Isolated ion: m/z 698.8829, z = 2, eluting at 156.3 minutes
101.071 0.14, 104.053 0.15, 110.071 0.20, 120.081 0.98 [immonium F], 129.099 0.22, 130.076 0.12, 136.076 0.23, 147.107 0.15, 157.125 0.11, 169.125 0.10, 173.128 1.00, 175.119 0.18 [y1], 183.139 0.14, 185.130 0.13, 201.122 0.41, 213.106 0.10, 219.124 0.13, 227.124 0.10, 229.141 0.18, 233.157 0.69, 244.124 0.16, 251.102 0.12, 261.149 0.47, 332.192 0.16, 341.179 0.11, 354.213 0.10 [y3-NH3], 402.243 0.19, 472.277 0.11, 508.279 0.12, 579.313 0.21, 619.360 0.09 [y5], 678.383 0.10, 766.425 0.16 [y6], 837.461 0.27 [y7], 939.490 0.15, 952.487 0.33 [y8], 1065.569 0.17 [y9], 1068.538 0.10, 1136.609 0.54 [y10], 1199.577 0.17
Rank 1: FIALDAFFTPVR - 99%
PTMs: none; Monoisotopic mass: 1395.7551 Da; Precursor mass error: -2.7 ppm; Share of listed intensity explained: 30%; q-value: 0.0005; Precursor neutral mass: 1395.751 Da; Residues the ladder does not order: F1-I2, F8-V11

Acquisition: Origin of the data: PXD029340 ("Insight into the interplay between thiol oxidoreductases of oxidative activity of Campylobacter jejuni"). The sample originates from Campylobacter jejuni subsp. jejuni 81116. Sample conditions: strain: 81116; genome: CP000814; material: cells; extract: periplasmic proteins (osmotic shock, TCA precipitation); medium: BHI with 5% fetal bovine serum; time: 16-18 h; setting: microaerobic, 37 °C. For digestion, trypsin was used. Data acquired on Q Exactive.